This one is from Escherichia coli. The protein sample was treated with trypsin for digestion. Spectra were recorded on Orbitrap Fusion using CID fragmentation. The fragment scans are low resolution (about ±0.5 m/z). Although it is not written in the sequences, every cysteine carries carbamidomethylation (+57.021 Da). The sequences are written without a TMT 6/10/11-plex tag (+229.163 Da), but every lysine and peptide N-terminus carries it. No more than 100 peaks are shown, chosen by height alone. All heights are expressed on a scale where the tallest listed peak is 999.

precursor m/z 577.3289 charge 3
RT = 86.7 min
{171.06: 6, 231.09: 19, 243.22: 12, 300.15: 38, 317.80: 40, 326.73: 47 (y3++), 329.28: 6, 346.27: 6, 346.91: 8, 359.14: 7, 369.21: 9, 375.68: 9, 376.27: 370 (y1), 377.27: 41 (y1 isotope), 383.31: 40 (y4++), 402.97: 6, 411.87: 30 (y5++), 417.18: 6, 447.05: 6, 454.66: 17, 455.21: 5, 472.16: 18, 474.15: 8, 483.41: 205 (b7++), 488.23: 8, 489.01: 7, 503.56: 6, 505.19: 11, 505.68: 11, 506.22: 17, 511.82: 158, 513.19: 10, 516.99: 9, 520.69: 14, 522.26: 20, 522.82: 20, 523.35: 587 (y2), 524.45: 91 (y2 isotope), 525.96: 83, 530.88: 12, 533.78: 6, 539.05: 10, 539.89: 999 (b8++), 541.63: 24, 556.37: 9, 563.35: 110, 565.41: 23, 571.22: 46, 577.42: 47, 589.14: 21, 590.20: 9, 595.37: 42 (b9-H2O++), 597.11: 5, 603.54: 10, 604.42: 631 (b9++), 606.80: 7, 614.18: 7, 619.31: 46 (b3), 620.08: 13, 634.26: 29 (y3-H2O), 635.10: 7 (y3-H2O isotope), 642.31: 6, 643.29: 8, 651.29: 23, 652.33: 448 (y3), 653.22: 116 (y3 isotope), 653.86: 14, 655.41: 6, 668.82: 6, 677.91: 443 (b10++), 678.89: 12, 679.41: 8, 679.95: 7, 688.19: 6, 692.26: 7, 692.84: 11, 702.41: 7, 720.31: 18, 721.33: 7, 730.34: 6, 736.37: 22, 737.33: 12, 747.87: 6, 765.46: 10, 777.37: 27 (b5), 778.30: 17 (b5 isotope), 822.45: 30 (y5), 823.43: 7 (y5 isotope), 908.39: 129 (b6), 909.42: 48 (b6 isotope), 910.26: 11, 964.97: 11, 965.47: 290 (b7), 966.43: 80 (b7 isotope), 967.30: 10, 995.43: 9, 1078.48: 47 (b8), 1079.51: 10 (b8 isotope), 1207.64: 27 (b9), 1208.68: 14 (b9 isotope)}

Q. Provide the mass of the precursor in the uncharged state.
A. M = (m/z − 1.00728) × 3 = 1728.965 Da.

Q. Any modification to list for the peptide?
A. None to report.

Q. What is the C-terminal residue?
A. It is lysine (K).

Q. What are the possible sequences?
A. EIFTGMGIEFK, probability 0.99

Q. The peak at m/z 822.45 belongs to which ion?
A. Ion y5 is the peak at m/z 822.45: the last 5 residues (GIEFK), charge 1+.

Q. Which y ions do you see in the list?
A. y1, y2, y3, y4 and y5.

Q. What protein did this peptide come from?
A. Glutamate synthase [NADPH] small chain (gltD, P09832), residues 204 to 214.